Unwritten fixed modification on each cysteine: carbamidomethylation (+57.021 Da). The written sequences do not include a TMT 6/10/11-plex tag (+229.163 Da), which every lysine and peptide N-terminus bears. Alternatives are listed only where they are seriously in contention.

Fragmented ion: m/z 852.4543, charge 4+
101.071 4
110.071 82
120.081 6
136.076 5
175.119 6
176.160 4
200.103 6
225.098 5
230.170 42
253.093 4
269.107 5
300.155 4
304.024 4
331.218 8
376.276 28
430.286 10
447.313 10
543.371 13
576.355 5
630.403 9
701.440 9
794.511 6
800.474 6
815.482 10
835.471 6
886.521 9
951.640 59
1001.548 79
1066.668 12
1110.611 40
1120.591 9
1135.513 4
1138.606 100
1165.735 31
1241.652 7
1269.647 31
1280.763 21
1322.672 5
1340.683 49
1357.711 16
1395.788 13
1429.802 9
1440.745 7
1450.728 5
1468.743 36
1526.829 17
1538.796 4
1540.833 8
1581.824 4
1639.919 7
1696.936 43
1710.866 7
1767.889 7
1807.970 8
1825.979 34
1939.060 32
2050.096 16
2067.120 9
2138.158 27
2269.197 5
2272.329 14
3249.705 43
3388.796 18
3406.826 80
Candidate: TVLSANADHMAQIEGLMDDVDFKAK, probability 0.99
Theoretical neutral mass: 3405.7881 Da | Error: -0.0 ppm | Bonds covered: 23 of 24 | From protein: Hypoxia up-regulated protein 1 (HYOU1, Q9Y4L1) | Organism: Homo sapiens | Neutral mass: 3405.788 Da | Residues whose order the peaks leave open: F22-K23
Peak annotations: 101.07 is imm. Q, 110.07 is imm. H, 120.08 is imm. F, 200.10 is AQ internal, 225.10 is DH-CO internal, 230.17 is whole tag, 253.09 is DH internal, 269.11 is HM internal, 300.16 is IEG internal, 331.22 is b(1)+, 376.28 is y(1)+, 430.29 is b(2)+, 447.31 is y(2)+, 543.37 is b(3)+, 630.40 is b(4)+, 701.44 is b(5)+, 815.48 is b(6)+, 886.52 is b(7)+, 951.64 is y(4)+, 1001.55 is b(8)+, 1066.67 is y(5)+, 1110.61 is a(9)+, 1120.59 is b(9)-H2O+, 1138.61 is b(9)+, 1165.74 is y(6)+, 1241.65 is a(10)+, 1269.65 is b(10)+, 1280.76 is y(7)+, 1322.67 is b(11)-H2O+, 1340.68 is b(11)+, 1395.79 is y(8)+, 1440.75 is a(12)+, 1450.73 is b(12)-H2O+, 1468.74 is b(12)+, 1526.83 is y(9)+, 1538.80 is y(24)++, 1581.82 is b(13)+, 1639.92 is y(10)+, 1696.94 is y(11)+, 1710.87 is b(14)+, 1767.89 is b(15)+, 1807.97 is y(12)-H2O+, 1825.98 is y(12)+, 1939.06 is y(13)+, 2050.10 is y(14)-NH3+, 2067.12 is y(14)+, 2138.16 is y(15)+, 2269.20 is y(16)+

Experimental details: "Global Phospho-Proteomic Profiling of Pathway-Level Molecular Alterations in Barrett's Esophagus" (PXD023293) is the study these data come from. Sample organism: Homo sapiens. Sample details: material: esophageal biopsy; multiplexed: Barrett's esophagus, paired adjacent normal and non-Barrett's control biopsies. Peptides were generated by digestion with trypsin. Instrument for these spectra: Q Exactive HF-X. Fragments with a clear isotope pattern were recalculated as singly charged ions.